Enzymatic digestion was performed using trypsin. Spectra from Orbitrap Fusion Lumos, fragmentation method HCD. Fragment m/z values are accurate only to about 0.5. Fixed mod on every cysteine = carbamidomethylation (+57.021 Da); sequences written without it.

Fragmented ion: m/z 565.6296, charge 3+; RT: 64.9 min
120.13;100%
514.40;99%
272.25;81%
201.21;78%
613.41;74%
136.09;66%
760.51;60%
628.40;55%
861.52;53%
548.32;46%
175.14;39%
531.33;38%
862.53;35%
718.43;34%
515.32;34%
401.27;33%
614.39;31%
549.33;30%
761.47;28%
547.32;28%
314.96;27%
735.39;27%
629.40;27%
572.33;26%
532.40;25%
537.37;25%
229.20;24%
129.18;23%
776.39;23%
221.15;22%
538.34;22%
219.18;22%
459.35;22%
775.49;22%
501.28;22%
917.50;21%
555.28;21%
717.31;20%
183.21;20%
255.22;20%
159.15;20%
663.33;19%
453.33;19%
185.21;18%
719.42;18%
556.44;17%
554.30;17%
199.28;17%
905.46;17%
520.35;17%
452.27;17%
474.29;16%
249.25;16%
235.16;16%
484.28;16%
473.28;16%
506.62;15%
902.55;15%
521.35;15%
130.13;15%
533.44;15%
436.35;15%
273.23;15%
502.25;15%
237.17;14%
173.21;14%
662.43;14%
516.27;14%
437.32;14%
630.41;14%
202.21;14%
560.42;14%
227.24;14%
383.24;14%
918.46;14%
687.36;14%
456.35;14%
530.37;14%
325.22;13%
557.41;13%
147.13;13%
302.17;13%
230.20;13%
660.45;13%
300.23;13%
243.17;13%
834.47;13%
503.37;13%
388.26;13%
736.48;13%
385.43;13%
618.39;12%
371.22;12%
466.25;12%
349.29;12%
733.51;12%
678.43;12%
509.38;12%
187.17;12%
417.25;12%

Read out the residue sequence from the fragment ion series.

A neutral mass of 1693.867 Da follows from the precursor at m/z 565.6296 with charge 3+.

In the y series, reading runs from the C-terminus and begins at water plus a proton (19.018):
y1 175.14: +156.12 = R
y2 272.25: +97.11 = P
y3 401.27: +129.02 = E
y4 514.40: +113.13 = L/I
y5 613.41: +99.01 = V
y6 760.51: +147.10 = F
y7 861.52: +101.01 = T
Mass difference, last y ion to MH+: 833.35 = an unresolved gap

b series, N-terminal end first, starting from the mass of a proton (1.007):
b2 159.15: +158.14 = maybe A + S, or G + T; order not shown
b4 388.26: +229.11 = maybe D + N, or K/Q + T; order not shown
b5 501.28: +113.02 = L/I
b6 572.33: +71.05 = A
b7 735.39: +163.06 = Y
b8 834.47: +99.08 = V

That gives [158.14][229.11]LAYVTFVLEPR; these steps do not settle the rest. Any L could be I.

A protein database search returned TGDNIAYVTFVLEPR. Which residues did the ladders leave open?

158.14: TG, 158.069 by calculation
229.11: DN, 229.070 by calculation
The whole peptide comes to 1693.868 Da, against 1693.867 measured.

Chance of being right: 99%
Ions assigned:
120.13 F immonium
136.09 Y immonium
159.15 b2
175.14 y1
201.21 y3++
255.22 y2-NH3
272.25 y2
371.22 b4-NH3
383.24 y3-H2O
388.26 b4
401.27 y3
484.28 b5-NH3
501.28 b5
514.40 y4
515.32 y4 M+1
554.30 b6-H2O
555.28 b6-NH3
572.33 b6
613.41 y5
614.39 y5 M+1
735.39 b7
736.48 b7 M+1
760.51 y6
761.47 y6 M+1
834.47 b8
861.52 y7
862.53 y7 M+1